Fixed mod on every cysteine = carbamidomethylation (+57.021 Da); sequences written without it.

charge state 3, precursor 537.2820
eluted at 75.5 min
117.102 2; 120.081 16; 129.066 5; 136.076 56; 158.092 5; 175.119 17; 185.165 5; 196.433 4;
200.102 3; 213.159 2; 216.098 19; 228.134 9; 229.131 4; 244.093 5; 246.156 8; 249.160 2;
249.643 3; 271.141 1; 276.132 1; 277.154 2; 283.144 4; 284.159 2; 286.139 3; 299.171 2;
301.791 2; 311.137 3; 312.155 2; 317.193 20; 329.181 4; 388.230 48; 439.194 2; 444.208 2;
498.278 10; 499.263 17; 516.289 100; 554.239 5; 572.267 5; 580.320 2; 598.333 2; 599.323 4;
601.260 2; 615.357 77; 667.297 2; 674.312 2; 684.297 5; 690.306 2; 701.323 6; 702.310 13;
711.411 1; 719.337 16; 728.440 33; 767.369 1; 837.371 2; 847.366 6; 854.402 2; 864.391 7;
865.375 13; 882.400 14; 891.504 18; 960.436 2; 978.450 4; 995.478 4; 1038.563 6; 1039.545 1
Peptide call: TNLDGAFYLVQAAAR (secure, 99%)
Formula: C72H112N20O22 | Precursor error: -1.1 ppm | Bond coverage: 12 of 14 | Protein: Ketoreductase domain-containing protein (SMACR_05850, A0A8S8ZFX9) | Species: Sordaria macrospora | Stretches of unproven order: T1-N2, G5-A6
Assigned peaks:
117.102 2 <unknown>; 120.081 16 <immonium F>; 129.066 5 <int GA>; 136.076 56 <immonium Y>; 158.092 5 <y1-NH3>; 175.119 17 <y1>; 185.165 5 <int LV-CO>; 196.433 4 <unknown>;
200.102 3 <int QA>; 213.159 2 <int LV>; 216.098 19 <b2>; 228.134 9 <int NL>; 229.131 4 <y2-NH3>; 244.093 5 <int DGA>; 246.156 8 <y2>; 249.160 2 <int YL-CO>;
249.643 3 <unknown>; 271.141 1 <int QAA>; 276.132 1 <int GAF>; 277.154 2 <int YL>; 283.144 4 <int FY-CO>; 284.159 2 <unknown>; 286.139 3 <int LDG>; 299.171 2 <int VQA>;
301.791 2 <unknown>; 311.137 3 <int FY>; 312.155 2 <b3-NH3>; 317.193 20 <y3>; 329.181 4 <b3>; 388.230 48 <y4>; 439.194 2 <int GAFY>; 444.208 2 <b4>;
498.278 10 <unknown>; 499.263 17 <y5-NH3>; 516.289 100 <y5>; 554.239 5 <unknown>; 572.267 5 <b6>; 580.320 2 <unknown>; 598.333 2 <y6-NH3>; 599.323 4 <unknown>;
601.260 2 <unknown>; 615.357 77 <y6>; 667.297 2 <unknown>; 674.312 2 <unknown>; 684.297 5 <unknown>; 690.306 2 <unknown>; 701.323 6 <b7-H2O>; 702.310 13 <b7-NH3>;
711.411 1 <y7-NH3>; 719.337 16 <b7>; 728.440 33 <y7>; 767.369 1 <unknown>; 837.371 2 <unknown>; 847.366 6 <unknown>; 854.402 2 <a8>; 864.391 7 <b8-H2O>;
865.375 13 <b8-NH3>; 882.400 14 <b8>; 891.504 18 <y8>; 960.436 2 <unknown>; 978.450 4 <b9-NH3>; 995.478 4 <b9>; 1038.563 6 <y9>; 1039.545 1 <unknown>

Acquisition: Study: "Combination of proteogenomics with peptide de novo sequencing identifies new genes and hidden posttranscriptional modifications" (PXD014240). Species: Sordaria macrospora. The sample: strain: R19027 (wild type); genotype: wild type; genome: PRJNA391581; material: mycelium; time: 7 days; medium: BMM liquid medium; method: trypsin digestion, pH 8. Digest: trypsin.